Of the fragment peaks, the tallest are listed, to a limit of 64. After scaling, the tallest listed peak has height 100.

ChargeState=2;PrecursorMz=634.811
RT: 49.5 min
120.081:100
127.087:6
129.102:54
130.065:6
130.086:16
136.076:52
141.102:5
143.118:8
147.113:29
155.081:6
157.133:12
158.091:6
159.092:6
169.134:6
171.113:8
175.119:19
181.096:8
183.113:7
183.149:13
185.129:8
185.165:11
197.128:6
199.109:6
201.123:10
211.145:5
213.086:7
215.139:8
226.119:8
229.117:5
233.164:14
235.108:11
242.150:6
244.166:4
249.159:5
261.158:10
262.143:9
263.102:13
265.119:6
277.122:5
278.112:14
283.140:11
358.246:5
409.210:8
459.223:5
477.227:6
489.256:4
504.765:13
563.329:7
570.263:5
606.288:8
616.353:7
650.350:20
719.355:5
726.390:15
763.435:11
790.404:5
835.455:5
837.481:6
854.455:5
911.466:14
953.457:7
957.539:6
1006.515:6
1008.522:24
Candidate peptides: {"FDNELGALFDK": "firm, 99%"}
Mods: none
Elemental formula: C58H85N13O19
Calculated monoisotopic mass: 1267.6085 Da
Explained intensity: 38%
Bonds covered: 6 of 10
Order taken from the database: F1-D2, N3-E4, G6-L8
Assigned peaks: imm F (120.081) | y1-H2O+ (129.102) | y1-NH3+ (130.086) | y1+ (147.113) | a2+ (235.108) | LGA internal (242.150) | y2+ (262.143) | b2+ (263.102) | y3+ (409.210) | y6+ (650.350) | y7+ (763.435) | y9+ (1006.515)
Looks chimeric with: IFPGQYFLAGR/2 at m/z 634.84, with y1+ (175.119) | b2+ (261.158) | y5+ (563.329) | y6+ (726.390) | y7+ (854.455) | y9+ (1008.522)

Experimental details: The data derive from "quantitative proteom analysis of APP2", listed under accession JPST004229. In terms of species, the sample is from Arabidopsis thaliana. The study examines how Rubisco large subunit (RbcL) in Arabidopsis is processed at its N-terminus by chloroplast aminopeptidases (MetAP1C, AMPP2) and the acetyltransferase GNAT7. It asks how disrupting this pathway affects Rubisco assembly, stimulation and stability. This dataset is a quantitative proteome analysis related to AMPP2. Enzyme: trypsin. Acquisition details: instrument Orbitrap Exploris 480, fragmentation HCD.